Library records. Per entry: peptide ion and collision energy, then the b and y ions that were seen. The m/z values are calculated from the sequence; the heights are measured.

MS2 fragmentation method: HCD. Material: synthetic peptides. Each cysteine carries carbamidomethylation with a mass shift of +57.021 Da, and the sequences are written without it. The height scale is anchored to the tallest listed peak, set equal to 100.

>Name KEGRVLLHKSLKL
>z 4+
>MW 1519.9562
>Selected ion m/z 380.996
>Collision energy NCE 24
132.102 <23.5> y1,
260.197 <17.7> y2,
294.708 <23.5> y5^2+,
354.557 <17.7> b9^3+,
398.756 <5.9> b7^2+,
421.263 <11.8> b11^3+,
421.947 <17.7> y11^3+,
460.313 <35.3> y4,
463.961 <29.4> b12^3+,
464.961 <100.0> y12^3+,
467.285 <41.2> b8^2+,
588.408 <11.8> y5,
631.391 <11.8> b11^2+

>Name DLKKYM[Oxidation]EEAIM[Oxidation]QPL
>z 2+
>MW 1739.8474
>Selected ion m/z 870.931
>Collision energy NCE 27
132.102 <6.0> y1,
229.155 <100.0> y2,
357.213 <11.0> y3,
485.308 <4.0> b4,
504.249 <12.0> y4,
562.768 <3.0> b9^2+,
617.333 <2.0> y5,
619.310 <6.0> b10^2+,
648.372 <4.0> b5,
688.370 <2.0> y6,
692.828 <13.0> y11^2+,
756.857 <42.0> b12^2+,
795.407 <4.0> b6,
805.384 <4.0> b13^2+,
813.417 <3.0> y13^2+,
817.412 <1.0> y7,
924.450 <3.0> b7,
1053.492 <6.0> b8,
1124.529 <7.0> b9,
1237.613 <13.0> b10,
1384.649 <8.0> y11,
1512.707 <5.0> b12

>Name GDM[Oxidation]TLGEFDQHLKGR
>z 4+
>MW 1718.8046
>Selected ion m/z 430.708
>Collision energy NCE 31
173.056 <5.0> b2,
175.119 <12.0> y1,
204.131 <2.0> y5^3+,
232.140 <22.0> y2,
237.163 <1.0> y4^2+,
285.159 <1.0> y7^3+,
305.693 <19.0> y5^2+,
320.091 <16.0> b3,
334.182 <10.0> y8^3+,
360.235 <29.0> y3,
369.722 <21.0> y6^2+,
421.139 <22.0> b4,
427.236 <74.0> y7^2+,
473.319 <34.0> y4,
500.770 <100.0> y8^2+,
534.223 <3.0> b5,
565.291 <14.0> y9^2+,
591.244 <4.0> b6,
593.802 <51.0> y10^2+,
610.378 <26.0> y5,
650.344 <6.0> y11^2+,
720.287 <1.0> b7,
738.437 <7.0> y6,
853.464 <6.0> y7,
1000.532 <2.0> y8

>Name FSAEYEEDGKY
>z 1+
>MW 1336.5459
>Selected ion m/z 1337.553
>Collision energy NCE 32
235.108 <25.0> b2,
306.145 <28.0> b3,
310.176 <28.0> y2,
367.198 <58.0> y3,
435.187 <100.0> b4,
482.225 <57.0> y4,
598.251 <32.0> b5,
611.267 <69.0> y5,
727.293 <29.0> b6,
740.310 <64.0> y6,
856.336 <13.0> b7,
903.373 <58.0> y7,
971.363 <27.0> b8,
1032.416 <21.0> y8,
1103.453 <14.0> y9,
1156.479 <16.0> b10,
1190.485 <8.0> y10

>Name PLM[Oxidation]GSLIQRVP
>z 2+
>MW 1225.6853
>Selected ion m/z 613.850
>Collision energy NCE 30
116.071 <1.0> y1,
211.144 <75.0> b2,
358.180 <58.0> b3,
415.201 <7.0> b4,
502.233 <8.0> b5,
508.781 <13.0> y9^2+,
556.318 <2.0> b10^2+,
565.324 <12.0> y10^2+,
612.383 <33.0> y5,
615.317 <4.0> b6,
725.467 <21.0> y6,
812.499 <21.0> y7,
869.520 <100.0> y8,
1016.556 <90.0> y9,
1129.640 <14.0> y10

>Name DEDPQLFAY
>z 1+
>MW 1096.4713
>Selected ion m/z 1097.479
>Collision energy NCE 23
360.104 <1.0> b3,
513.271 <2.0> y4,
585.215 <16.0> b5,
698.299 <65.0> b6,
738.382 <28.0> y6,
845.368 <100.0> b7,
853.409 <4.0> y7,
916.405 <82.0> b8

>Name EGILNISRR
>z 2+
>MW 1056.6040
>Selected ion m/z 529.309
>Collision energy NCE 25
175.119 <26.0> y1,
187.071 <7.0> b2,
300.155 <13.0> b3,
331.220 <2.0> y2,
379.735 <6.0> y6^2+,
418.252 <5.0> y3,
436.277 <4.0> y7^2+,
464.788 <100.0> y8^2+,
527.282 <3.0> b5,
531.336 <5.0> y4,
645.379 <7.0> y5,
758.463 <4.0> y6,
883.500 <20.0> b8

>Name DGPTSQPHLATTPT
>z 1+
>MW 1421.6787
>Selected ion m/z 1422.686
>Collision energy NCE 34
217.118 <21.5> y2,
270.108 <5.1> b3,
318.166 <8.9> y3,
371.156 <15.2> b4,
458.188 <13.9> b5,
586.247 <29.1> b6,
603.335 <81.0> y6,
683.299 <10.1> b7,
740.394 <12.7> y7,
820.358 <94.9> b8,
837.446 <93.7> y8,
933.442 <100.0> b9,
965.505 <3.8> y9,
1004.480 <51.9> b10,
1105.527 <17.7> b11,
1206.575 <11.4> b12